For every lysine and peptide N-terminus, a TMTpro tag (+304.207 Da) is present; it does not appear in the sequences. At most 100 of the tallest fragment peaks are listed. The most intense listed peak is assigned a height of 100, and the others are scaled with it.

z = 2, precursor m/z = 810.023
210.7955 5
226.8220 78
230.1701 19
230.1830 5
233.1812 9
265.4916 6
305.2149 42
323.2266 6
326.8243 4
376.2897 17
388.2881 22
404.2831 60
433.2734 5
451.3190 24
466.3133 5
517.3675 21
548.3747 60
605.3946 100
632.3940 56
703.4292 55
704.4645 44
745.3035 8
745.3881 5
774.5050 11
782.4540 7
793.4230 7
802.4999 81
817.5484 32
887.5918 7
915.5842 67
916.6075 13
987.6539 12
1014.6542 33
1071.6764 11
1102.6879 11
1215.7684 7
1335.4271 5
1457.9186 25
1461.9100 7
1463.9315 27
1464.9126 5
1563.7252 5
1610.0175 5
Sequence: VIDAVIVGPK
Confidence: 99%
PTMs: only the fixed ones | Chemical formula: C63[13C]14H133N13[15N]4O19 | Intensity explained: 74% | Bond coverage: 9 of 9 | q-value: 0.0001 | Residues the ladder does not order: none
Interpreted peaks: 605.3946 y3, 802.4999 b5, 915.5842 b6, 404.2831 b1, 548.3747 y2, 632.3940 b3, 703.4292 b4, 704.4645 y4, 305.2149 tag ion, 1014.6542 b7, 817.5484 y5, 451.3190 y1, 517.3675 b2, 376.2897 a1, 916.6075 y6, 987.6539 y7, 774.5050 a5, 1102.6879 y8, 1071.6764 b8, 1215.7684 y9, 887.5918 a6

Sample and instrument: Peptides were produced with trypsin as the protease. The instrument was Orbitrap Fusion Lumos.